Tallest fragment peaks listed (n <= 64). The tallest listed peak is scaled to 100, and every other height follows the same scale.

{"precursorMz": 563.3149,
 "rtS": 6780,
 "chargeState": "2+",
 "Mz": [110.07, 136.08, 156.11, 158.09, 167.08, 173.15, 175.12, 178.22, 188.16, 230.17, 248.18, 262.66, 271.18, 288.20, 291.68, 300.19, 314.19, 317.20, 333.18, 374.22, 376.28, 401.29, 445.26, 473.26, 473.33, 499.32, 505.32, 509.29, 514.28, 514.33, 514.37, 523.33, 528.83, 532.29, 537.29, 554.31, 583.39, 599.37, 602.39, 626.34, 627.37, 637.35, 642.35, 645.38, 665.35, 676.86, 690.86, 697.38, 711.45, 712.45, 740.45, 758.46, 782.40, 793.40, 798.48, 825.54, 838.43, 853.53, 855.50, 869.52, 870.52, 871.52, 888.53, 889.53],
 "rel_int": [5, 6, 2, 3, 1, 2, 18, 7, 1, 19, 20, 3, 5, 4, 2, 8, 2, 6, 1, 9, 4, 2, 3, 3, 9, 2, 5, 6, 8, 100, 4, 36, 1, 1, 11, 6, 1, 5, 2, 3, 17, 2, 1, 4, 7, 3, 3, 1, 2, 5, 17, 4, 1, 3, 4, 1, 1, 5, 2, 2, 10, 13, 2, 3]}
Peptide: [TMT6plex]-SQS[Phospho]LIIR [fairly high]; [TMT6plex]-SQS[Phospho]LLLR [very low]
Modified residues: a TMT 6/10/11-plex tag on the N-terminus and phosphorylation on S3
Monoisotopic mass: 1124.6158 Da
Precursor mass error: -0.5 ppm
Intensity explained: 49%
Precursor neutral mass: 1124.615 Da
Residues whose order the peaks leave open: none
Fragment ions (first sequence):
| m/z | ion |
|---|---|
| 175.12 | y1 |
| 288.20 | y2 |
| 401.29 | y3 |
| 514.37 | y4 |
| 317.20 | b1 |
| 445.26 | b2 |
| 838.43 | b5 |
| 158.09 | y1-NH3 |
| 271.18 | y2-NH3 |
| 583.39 | y5-H3PO4 |
| 711.45 | y6-H3PO4 |
| 514.28 | b3-H3PO4 |
| 627.37 | b4-H3PO4 |
| 740.45 | b5-H3PO4 |
| 853.53 | b6-H3PO4 |
| 514.33 | precursor-H3PO4^2 |
| 554.31 | precursor-H2O^2 |
| 230.17 | tag ion |

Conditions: The biological material was derived from Mus musculus. The sample: strain: mouse embryonic fibroblasts; material: cells; medium: 25 mM glucose medium; extract: Fe-NTA phosphopeptide enrichment; mixed genotypes: IRE1 knockout and IRE1 knockout with IRE1-HA re-expression. Digestion enzyme: trypsin. How were the spectra acquired? On Orbitrap Fusion Lumos, using HCD.